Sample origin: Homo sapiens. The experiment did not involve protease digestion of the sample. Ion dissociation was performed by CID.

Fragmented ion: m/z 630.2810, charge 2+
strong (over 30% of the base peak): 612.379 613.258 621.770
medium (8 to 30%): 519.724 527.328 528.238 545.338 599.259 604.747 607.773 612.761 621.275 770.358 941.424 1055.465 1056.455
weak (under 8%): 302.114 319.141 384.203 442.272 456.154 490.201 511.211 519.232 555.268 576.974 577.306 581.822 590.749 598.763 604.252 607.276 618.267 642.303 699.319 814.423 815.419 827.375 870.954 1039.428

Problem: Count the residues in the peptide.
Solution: The peptide is 12 residues long.

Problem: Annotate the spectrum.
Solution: y2 +NW 319.141; y4 +GN 490.201; y6 +GA 618.267; b3 +FVH 384.203; b5 +GN 555.268; b6 +S 642.303; b7 +G 699.319; b8 +A 770.358; b9 +G 827.375; b10 +N 941.424; b11 +N 1055.465; b11++ 528.238; y2-NH3 302.114; b11-H2O++ 519.232; b11-NH3++ 519.724; p-H2O++ 621.275; p-NH3++ 621.770

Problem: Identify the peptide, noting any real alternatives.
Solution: FVHGNSGAGNNW, 0.99

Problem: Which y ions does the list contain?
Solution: y2, y4 and y6.